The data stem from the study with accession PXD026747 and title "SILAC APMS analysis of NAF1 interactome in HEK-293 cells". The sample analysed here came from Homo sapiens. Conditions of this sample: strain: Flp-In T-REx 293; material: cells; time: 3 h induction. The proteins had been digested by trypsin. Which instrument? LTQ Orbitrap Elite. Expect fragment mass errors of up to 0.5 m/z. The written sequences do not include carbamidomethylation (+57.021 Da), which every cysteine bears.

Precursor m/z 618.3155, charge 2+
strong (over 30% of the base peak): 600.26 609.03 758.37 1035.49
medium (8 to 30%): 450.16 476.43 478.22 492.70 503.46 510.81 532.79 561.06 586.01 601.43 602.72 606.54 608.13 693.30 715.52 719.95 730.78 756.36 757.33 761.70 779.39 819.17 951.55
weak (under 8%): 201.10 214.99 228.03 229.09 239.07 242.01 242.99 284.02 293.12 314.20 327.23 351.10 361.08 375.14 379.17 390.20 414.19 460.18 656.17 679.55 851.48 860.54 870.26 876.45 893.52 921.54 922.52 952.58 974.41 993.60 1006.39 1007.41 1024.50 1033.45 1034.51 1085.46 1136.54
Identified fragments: y2 (314.20), y6 (758.37), y7 (921.54), y9 (1035.49), y10 (1136.54), b2 (201.10), b5 (478.22), b8 (851.48), b10 (1085.46), b5-18 (460.18), a5 (450.16), precursor-18^2 (609.03)
Best match: VTGGYPFEAYK(+4)
Match confidence: secure, 99%
Modifications: a SILAC label on K11
Precursor mass error: -0.6 ppm
Cleavages seen: 7 of 10
Protein: Ubiquitin-like modifier-activating enzyme 6 (UBA6, A0AVT1)
Location: 912-922
Taxon: Homo sapiens
Observed mass: 1234.616 Da